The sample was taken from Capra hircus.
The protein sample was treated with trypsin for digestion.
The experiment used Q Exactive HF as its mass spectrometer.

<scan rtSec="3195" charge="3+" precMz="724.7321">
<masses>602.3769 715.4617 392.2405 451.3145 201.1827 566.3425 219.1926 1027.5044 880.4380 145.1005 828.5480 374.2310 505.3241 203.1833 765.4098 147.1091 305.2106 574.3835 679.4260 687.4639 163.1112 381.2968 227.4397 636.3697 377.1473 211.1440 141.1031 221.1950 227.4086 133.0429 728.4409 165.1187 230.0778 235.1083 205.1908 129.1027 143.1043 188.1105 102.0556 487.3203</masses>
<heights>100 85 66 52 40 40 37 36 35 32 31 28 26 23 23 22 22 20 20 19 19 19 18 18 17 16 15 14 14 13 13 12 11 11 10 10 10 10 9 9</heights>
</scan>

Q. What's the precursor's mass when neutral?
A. Neutral mass = 3 × (m/z − 1.00728) = 2171.174 Da.

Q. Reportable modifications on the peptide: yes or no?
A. Yes, the peptide carries an iTRAQ 8-plex tag on the N-terminus, carbamidomethylation on C9 and an iTRAQ 8-plex tag on K13.

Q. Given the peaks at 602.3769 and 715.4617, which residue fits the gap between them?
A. It works out to 113.0848, which fits leucine or isoleucine (L/I) (residue mass 113.0841).

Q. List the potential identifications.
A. (+304.21)-SPLIIFNDC(+57.02)ELDK(+304.21) (99%)

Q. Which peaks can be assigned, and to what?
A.
imm E: 102.0556
imm C(cam): 133.0429
internal PL: 211.1440
internal ND: 230.0778
tag ion: 305.2106
b1: 392.2405
y1: 451.3145
y2: 566.3425
a3: 574.3835
b3: 602.3769
y3: 679.4260
a4: 687.4639
b4: 715.4617
b5: 828.5480

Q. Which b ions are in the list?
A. b1, b3, b4 and b5.

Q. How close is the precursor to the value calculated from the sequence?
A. Using the theoretical m/z of 724.7325, one obtains an error of -0.6 ppm.

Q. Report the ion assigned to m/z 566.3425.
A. m/z 566.3425 corresponds to y2, i.e. the last 2 residues (DK), charge 1+.

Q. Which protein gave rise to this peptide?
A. 10-formyltetrahydrofolate dehydrogenase (ALDH1L2, A0A452FAC4), residues 699 to 711 (shared; other genes: 1).